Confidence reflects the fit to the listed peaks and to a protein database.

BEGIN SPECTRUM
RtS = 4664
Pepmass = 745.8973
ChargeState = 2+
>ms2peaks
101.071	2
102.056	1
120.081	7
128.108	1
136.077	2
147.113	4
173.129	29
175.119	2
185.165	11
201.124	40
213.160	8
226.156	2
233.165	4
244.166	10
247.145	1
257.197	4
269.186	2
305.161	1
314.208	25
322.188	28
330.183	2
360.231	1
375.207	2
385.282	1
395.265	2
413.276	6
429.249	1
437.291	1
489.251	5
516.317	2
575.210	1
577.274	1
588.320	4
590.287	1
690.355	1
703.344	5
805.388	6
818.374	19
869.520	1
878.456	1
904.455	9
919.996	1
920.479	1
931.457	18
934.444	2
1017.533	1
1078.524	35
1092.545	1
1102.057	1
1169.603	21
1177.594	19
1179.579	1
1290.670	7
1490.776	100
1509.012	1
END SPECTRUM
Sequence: TVIVFIDDVNMPK - firm
Protein match: Dynein heavy chain at 16F (Dhc16F, Q9VWZ3) | Species: Drosophila melanogaster | Measured neutral mass: 1489.780 Da | Residues whose order the peaks leave open: T1-V2
Ion assignments:
| m/z | ion |
|---|---|
| 120.081 | immonium F |
| 147.113 | y1 |
| 173.129 | a2 |
| 185.165 | int(VI-CO) |
| 201.124 | b2 |
| 213.160 | int(VI) |
| 226.156 | y2-H2O |
| 244.166 | y2 |
| 247.145 | int(VF) |
| 314.208 | b3 |
| 360.231 | int(IVF) |
| 375.207 | y3 |
| 385.282 | a4 |
| 395.265 | b4-H2O |
| 413.276 | b4 |
| 489.251 | y4 |
| 588.320 | y5 |
| 703.344 | y6 |
| 818.374 | y7 |
| 931.457 | y8 |
| 1078.524 | y9 |
| 1177.594 | y10 |
| 1290.670 | y11 |

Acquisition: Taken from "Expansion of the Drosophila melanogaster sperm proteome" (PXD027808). Taxon: Drosophila melanogaster. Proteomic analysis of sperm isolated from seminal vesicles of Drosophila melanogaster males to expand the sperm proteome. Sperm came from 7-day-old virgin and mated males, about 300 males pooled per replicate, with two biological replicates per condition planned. Sample conditions: strain: w1118; material: sperm from seminal vesicles; time: 7 days old; medium: cornmeal medium. Enzyme: trypsin. The spectra were recorded on Q Exactive.